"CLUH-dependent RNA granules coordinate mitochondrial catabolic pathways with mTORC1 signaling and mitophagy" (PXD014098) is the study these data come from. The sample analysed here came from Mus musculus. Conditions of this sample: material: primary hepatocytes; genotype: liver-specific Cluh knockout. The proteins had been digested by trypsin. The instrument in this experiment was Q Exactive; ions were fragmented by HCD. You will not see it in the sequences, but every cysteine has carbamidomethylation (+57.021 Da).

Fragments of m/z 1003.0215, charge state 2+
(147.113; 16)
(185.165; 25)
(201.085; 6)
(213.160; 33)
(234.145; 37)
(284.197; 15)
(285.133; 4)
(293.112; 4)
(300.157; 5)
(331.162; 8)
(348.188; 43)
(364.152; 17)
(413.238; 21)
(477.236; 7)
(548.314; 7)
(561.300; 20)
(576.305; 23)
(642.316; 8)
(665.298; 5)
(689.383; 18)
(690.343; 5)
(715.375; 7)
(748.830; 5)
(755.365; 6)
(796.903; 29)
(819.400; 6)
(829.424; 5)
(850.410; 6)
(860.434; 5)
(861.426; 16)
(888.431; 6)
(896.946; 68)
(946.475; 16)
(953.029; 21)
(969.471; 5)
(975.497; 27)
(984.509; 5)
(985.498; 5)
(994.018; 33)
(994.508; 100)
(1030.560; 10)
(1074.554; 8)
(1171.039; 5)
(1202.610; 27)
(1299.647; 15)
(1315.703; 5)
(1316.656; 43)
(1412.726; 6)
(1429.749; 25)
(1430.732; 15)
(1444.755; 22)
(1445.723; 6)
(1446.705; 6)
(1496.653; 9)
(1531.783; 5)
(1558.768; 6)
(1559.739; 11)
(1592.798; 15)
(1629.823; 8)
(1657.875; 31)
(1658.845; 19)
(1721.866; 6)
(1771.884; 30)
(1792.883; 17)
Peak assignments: p-17^2 994.508, y16^2 896.946, y3 348.188, y12 1316.656, y2 234.145, p-18^2 994.018, b2 213.160, b15 1657.875, b16 1771.884, y14^2 796.903, y8 975.497, y11 1202.610, y13 1429.749, a2 185.165, b5 576.305, b13 1444.755, b4 413.238, y5 561.300, b6 689.383, y16 1792.883, int. AEY 364.152, y15^2 861.426, y1 147.113, y17^2 946.475, y14 1592.798, b3 284.197, y12-17 1299.647, b10 1030.560, y3-17 331.162, y9 1074.554, y13^2 715.375, int. AEYL 477.236, int. AE 201.085, y13-17 1412.726, y15 1721.866, b14 1558.768, y16-17^2 888.431, y7 819.400, int. VAE 300.157, y6 690.343, b12 1315.703, b15^2 829.424, int. EY 293.112
Peptide call: IVAEYLNGAVREENVNSK
Confidence: 99%
Modified residues: none; Formula: C86H141N25O30; Precursor error: +0.4 ppm; Matched intensity: 84%; Cleavages seen: 16 of 17; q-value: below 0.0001; Organism: Mus musculus